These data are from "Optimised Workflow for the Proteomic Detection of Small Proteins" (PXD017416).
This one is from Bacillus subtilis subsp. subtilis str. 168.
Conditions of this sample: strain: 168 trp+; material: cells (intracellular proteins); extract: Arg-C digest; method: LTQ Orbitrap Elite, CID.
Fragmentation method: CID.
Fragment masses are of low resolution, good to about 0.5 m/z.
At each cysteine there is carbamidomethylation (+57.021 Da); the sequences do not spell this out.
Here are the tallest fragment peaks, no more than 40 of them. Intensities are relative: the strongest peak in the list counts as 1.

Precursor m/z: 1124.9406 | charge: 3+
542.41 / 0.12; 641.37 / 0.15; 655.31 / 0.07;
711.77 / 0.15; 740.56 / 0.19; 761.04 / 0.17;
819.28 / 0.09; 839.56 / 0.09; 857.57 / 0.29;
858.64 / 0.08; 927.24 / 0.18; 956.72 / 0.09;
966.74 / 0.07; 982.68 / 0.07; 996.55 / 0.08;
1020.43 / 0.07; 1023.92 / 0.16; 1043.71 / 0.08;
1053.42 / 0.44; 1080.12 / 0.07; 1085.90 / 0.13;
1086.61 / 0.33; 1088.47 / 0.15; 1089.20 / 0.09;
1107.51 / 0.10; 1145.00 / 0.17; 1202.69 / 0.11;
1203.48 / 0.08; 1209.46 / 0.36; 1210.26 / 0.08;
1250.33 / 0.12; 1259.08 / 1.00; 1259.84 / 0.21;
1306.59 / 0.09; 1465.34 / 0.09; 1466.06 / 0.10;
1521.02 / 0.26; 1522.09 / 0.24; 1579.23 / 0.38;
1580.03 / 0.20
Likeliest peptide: LVLNVGYSHPVEIVPEEGIEIEVPSQTKVVV
How sure: probable, 90%
PTMs: none; Molecular formula: C154H250N36O48; Calculated mass: 3371.8228 Da; Bonds covered: 9 of 30; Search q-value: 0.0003; Peptide ends: one end was not made by the enzyme
Annotation:
542.41 / 0.12 ?; 641.37 / 0.15 ?; 655.31 / 0.07 ?;
711.77 / 0.15 b13²⁺; 740.56 / 0.19 ?; 761.04 / 0.17 b14²⁺;
819.28 / 0.09 ?; 839.56 / 0.09 y8-H2O; 857.57 / 0.29 y8;
858.64 / 0.08 y8 13C; 927.24 / 0.18 y17²⁺; 956.72 / 0.09 y9;
966.74 / 0.07 b9-NH3; 982.68 / 0.07 ?; 996.55 / 0.08 ?;
1020.43 / 0.07 ?; 1023.92 / 0.16 b19²⁺; 1043.71 / 0.08 ?;
1053.42 / 0.44 ?; 1080.12 / 0.07 ?; 1085.90 / 0.13 y10;
1086.61 / 0.33 ?; 1088.47 / 0.15 b20²⁺; 1089.20 / 0.09 ?;
1107.51 / 0.10 ?; 1145.00 / 0.17 b21²⁺; 1202.69 / 0.11 ?;
1203.48 / 0.08 ?; 1209.46 / 0.36 b22²⁺; 1210.26 / 0.08 ?;
1250.33 / 0.12 ?; 1259.08 / 1.00 b23²⁺; 1259.84 / 0.21 ?;
1306.59 / 0.09 ?; 1465.34 / 0.09 b27²⁺; 1466.06 / 0.10 ?;
1521.02 / 0.26 b14; 1522.09 / 0.24 b14 13C; 1579.23 / 0.38 b29²⁺;
1580.03 / 0.20 ?